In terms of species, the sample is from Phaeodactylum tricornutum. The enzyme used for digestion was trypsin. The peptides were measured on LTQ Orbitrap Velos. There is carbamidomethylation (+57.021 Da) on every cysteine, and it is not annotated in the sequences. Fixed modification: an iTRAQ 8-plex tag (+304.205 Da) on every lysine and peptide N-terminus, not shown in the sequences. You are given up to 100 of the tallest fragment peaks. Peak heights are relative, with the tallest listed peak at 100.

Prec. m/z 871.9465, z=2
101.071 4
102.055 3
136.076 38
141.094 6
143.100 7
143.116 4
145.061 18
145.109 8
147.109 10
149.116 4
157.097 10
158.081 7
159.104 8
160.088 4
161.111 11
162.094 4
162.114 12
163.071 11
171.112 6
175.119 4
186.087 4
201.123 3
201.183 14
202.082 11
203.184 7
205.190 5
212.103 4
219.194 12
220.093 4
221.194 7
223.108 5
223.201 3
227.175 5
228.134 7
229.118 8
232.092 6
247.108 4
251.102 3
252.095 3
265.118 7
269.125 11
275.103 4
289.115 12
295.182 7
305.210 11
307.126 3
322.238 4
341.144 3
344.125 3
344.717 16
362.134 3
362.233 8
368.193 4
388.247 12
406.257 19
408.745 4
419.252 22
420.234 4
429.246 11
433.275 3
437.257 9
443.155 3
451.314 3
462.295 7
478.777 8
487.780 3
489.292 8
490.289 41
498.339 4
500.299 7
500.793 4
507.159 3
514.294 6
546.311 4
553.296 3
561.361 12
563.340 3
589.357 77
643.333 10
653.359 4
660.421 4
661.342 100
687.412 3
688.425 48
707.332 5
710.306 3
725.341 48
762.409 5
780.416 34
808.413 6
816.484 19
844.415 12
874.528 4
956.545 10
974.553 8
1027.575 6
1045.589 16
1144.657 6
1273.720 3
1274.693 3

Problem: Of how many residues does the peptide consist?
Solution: 15 residues in total.

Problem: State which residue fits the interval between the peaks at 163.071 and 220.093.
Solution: A difference of 57.022 is observed; it matches glycine (G), residue mass 57.021.

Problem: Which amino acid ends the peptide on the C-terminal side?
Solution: Glycine, G.

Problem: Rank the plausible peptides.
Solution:
#1 NAVVQGTAVEYSGSG (prob. 99%)

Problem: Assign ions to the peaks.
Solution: 101.071 is imm. Q, 102.055 is imm. E, 136.076 is imm. Y, 145.061 is y(2)-H2O, 163.071 is y(2), 202.082 is y(3)-H2O, 220.093 is y(3), 232.092 is internal SGS, 289.115 is y(4)-H2O, 305.210 is tag ion, 307.126 is y(4), 419.252 is b(1), 462.295 is a(2), 490.289 is b(2), 561.361 is a(3), 589.357 is b(3), 688.425 is b(4), 816.484 is b(5), 956.545 is b(7)-H2O, 974.553 is b(7), 1027.575 is b(8)-H2O, 1045.589 is b(8), 1144.657 is b(9)

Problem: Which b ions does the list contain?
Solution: b1, b2, b3, b4, b5, b7, b8 and b9.

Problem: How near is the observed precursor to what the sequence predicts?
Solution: Compared with the calculated m/z (871.9467), the error amounts to -0.3 ppm.